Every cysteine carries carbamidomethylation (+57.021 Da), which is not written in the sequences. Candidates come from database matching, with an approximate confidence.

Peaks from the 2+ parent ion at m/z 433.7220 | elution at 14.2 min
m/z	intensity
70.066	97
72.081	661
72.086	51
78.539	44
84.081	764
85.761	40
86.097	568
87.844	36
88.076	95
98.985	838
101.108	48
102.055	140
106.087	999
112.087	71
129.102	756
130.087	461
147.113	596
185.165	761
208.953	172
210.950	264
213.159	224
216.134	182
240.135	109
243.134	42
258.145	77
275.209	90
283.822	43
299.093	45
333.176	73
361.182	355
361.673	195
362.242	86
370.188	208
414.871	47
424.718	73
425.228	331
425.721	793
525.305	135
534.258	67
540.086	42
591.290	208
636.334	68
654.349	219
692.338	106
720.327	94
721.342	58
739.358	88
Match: RYDVGEK 0.70; else anything else 0.30
Precursor neutral mass: 865.429 Da
Identified fragments: immonium V (72.081), immonium K-NH3 (84.081), immonium K (101.108), immonium E (102.055), immonium R-NH3 (112.087), y1-H2O (129.102), y1-NH3 (130.087), y1 (147.113), y2-H2O (258.145), y3 (333.176), precursor-H2O 2+ (424.718), b4 (534.258), b5 (591.290), y6-H2O (692.338), b6 (720.327)

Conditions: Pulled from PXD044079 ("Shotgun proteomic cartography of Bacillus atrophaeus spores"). Organism: Bacillus atrophaeus ATCC 9372. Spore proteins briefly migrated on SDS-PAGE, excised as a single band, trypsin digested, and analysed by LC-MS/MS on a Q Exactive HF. Experimental condition: strain: ATCC 9372; material: spores; extract: SDS-PAGE single band, trypsin digest. Digestion: trypsin. Acquisition instrument: Q Exactive HF.